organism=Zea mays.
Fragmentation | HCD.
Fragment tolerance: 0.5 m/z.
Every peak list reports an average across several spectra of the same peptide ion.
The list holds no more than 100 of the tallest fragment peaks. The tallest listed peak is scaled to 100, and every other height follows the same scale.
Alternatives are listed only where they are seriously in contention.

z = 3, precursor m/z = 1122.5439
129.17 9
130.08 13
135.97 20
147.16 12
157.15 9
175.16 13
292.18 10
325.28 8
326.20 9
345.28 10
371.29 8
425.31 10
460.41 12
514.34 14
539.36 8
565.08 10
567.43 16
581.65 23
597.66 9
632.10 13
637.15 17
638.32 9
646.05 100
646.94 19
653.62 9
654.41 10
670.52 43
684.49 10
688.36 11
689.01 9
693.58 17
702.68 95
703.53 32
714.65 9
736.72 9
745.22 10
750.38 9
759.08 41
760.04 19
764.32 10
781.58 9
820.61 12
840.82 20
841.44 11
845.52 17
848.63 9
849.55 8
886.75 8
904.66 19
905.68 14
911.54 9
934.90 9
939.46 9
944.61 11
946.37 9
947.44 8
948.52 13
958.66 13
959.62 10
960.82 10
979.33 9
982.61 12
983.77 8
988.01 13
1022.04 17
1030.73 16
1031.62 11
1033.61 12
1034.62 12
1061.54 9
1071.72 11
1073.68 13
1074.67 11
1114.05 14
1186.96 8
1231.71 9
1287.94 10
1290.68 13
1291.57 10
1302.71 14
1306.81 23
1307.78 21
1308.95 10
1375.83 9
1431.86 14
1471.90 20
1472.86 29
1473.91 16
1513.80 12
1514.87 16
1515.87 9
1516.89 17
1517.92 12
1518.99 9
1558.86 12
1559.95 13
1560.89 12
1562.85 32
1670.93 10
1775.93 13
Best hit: RSTHTGTYEQELLYQSPSTLDISSETFFK, probability 99%
Modified residues: none
Protein match: NAD(P)H-quinone oxidoreductase subunit K, chloroplastic (ndhK, P06670)
Residues: 187-215
Stretches of unproven order: R1-T3, H4-T7, P17-S18, T19-L20, S23-F28
Peaks accounted for:
- a1 or y1-H2O, 129.17
- y1, 147.16
- b3, 345.28
- b7^2, 371.29
- b10^2, 581.65
- b11^2, 646.05
- y5-NH3, 654.41
- b12^2, 702.68
- y13^2, 736.72
- b13^2, 759.08
- b14^2, 840.82
- b22^3, 841.44
- y7, 845.52
- b8-H2O, 886.75
- b8 or b15^2, 904.66
- y8, 958.66
- b9, 1033.61
- y9, 1073.68
- y9+i, 1074.67
- y21^2, 1231.71
- y11, 1287.94
- b11, 1290.68
- b11+i, 1291.57
- y13, 1471.90
- b13, 1516.89
- b13+i, 1517.92
- y14, 1558.86
- y14+i, 1559.95